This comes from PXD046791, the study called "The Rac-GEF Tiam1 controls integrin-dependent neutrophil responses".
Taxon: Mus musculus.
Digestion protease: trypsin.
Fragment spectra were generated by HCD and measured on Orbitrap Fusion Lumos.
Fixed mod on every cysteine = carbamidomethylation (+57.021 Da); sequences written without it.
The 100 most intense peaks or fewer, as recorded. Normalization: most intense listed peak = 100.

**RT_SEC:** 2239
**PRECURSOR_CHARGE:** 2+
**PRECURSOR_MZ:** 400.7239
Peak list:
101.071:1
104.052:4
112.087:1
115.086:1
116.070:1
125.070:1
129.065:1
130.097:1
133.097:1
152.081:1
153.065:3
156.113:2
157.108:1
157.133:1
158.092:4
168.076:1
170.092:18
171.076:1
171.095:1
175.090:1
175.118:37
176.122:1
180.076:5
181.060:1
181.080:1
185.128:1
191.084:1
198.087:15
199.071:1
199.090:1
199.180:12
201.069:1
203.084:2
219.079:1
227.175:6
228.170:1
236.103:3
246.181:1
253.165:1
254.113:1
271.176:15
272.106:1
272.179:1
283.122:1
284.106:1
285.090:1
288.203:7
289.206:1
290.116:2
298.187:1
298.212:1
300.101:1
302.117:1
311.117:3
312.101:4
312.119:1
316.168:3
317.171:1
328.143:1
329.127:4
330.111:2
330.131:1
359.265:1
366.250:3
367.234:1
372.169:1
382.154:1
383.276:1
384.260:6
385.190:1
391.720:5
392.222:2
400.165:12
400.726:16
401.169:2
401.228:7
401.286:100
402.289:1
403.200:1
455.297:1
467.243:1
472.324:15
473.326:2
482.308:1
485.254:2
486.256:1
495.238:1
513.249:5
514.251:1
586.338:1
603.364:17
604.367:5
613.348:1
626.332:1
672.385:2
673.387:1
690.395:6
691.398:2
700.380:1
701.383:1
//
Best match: GAS(-18.01)MALLR
Confidence: 75%
Competing matches: none
Neutral mass: 799.433 Da
Peak annotations:
- a2, 101.071
- imm(M), 104.052
- imm(R-NH3), 112.087
- b2, 129.065
- y1-H2O, 157.108
- internal-AL-CO, 157.133
- y1-NH3, 158.092
- a3, 170.092
- a3 M+1, 171.095
- internal-MA-CO, 175.090
- y1, 175.118
- y1 M+1, 176.122
- b3-H2O, 180.076
- b3-H2O M+1, 181.080
- internal-AL, 185.128
- b3, 198.087
- b3 M+1, 199.090
- internal-LL-CO, 199.180
- internal-S(-18.01)M, 201.069
- internal-MA, 203.084
- internal-LL, 227.175
- y2-NH3, 271.176
- internal-AS(-18.01)M, 272.106
- y2-NH3 M+1, 272.179
- y2, 288.203
- y2 M+1, 289.206
- internal-ALL, 298.212
- b4-H2O, 311.117
- b4-H2O M+1, 312.119
- internal-MAL, 316.168
- internal-MAL M+1, 317.171
- b4, 329.127
- b4 M+1, 330.131
- b5-H2O, 382.154
- y3-H2O, 383.276
- y3-NH3, 384.260
- internal-S(-18.01)MAL, 385.190
- precursor-H2O++, 391.720
- precursor-H2O++ M+1, 392.222
- precursor++, 400.726
- precursor++ M+1, 401.228
- y4-NH3, 455.297
- y4, 472.324
- y4 M+1, 473.326
- a6, 485.254
- a6 M+1, 486.256
- b6-H2O, 495.238
- b6, 513.249
- b6 M+1, 514.251
- y5-NH3, 586.338
- y5, 603.364
- y5 M+1, 604.367
- b7, 626.332
- y6, 672.385
- y6 M+1, 673.387